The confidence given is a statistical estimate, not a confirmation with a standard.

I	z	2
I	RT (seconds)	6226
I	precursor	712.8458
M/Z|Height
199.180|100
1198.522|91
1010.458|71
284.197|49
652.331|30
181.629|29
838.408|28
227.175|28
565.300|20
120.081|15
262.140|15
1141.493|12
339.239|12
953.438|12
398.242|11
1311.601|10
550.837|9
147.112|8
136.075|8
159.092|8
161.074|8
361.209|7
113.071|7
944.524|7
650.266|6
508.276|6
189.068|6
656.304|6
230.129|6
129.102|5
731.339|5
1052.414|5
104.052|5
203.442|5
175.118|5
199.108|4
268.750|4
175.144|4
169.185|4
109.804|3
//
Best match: LLGMGDWSGFVDK
Confidence in the match: high
Modified residues: none; Formula: C65H97N15O19S; Share of listed intensity explained: 80%; Neutral mass: 1423.677 Da; Residues whose order the peaks leave open: none
Peak annotations: M immonium at 104.052 | F immonium at 120.081 | y1-18 at 129.102 | y1 at 147.112 | W immonium at 159.092 | int(GM-28) at 161.074 | int(GM) at 189.068 | a2 at 199.180 | b2 at 227.175 | y2 at 262.140 | b3 at 284.197 | y3 at 361.209 | y4 at 508.276 | y5 at 565.300 | y6 at 652.331 | y12^2 at 656.304 | y7 at 838.408 | y8 at 953.438 | y9 at 1010.458 | y10 at 1141.493 | y11 at 1198.522 | y12 at 1311.601

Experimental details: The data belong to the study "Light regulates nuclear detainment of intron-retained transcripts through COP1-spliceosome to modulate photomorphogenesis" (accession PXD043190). Sampled organism(s): Arabidopsis thaliana. Sample conditions: genotype: DCS2 overexpression (YFP tag); treatment: immunoprecipitation bait DCS2 (YFP tag). Cleavage enzyme: trypsin. The spectra come from Orbitrap Fusion, and fragmentation was by HCD.